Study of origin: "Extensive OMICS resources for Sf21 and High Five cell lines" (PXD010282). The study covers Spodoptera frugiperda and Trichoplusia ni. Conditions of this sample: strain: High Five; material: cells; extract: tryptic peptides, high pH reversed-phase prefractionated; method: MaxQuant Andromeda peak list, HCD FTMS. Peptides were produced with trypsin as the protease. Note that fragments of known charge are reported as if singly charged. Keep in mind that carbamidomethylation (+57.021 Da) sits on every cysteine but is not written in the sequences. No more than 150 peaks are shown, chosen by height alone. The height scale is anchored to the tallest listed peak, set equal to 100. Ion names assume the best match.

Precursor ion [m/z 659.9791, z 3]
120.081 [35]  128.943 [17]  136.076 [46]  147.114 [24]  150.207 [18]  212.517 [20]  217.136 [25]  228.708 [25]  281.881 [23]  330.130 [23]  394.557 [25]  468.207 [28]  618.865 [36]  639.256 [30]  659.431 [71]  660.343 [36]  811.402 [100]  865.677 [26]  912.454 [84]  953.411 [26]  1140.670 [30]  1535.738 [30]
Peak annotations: y1 147.114; y6 811.402; y7 912.454; b5 639.256; b8 953.411; F immonium 120.081; Y immonium 136.076
Hits: {"M(ox)VYNDLNSITPEQYFK": "probable"}
Error: -1.8 ppm | Share of listed intensity explained: 44% | Bonds covered: 5 of 15 | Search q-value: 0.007 | Source protein: Calcium-binding mitochondrial carrier protein Aralar1 isoform X1 (LOC113500848, A0A7E5WA69) | Residues: 300-315 | Taxon: Trichoplusia ni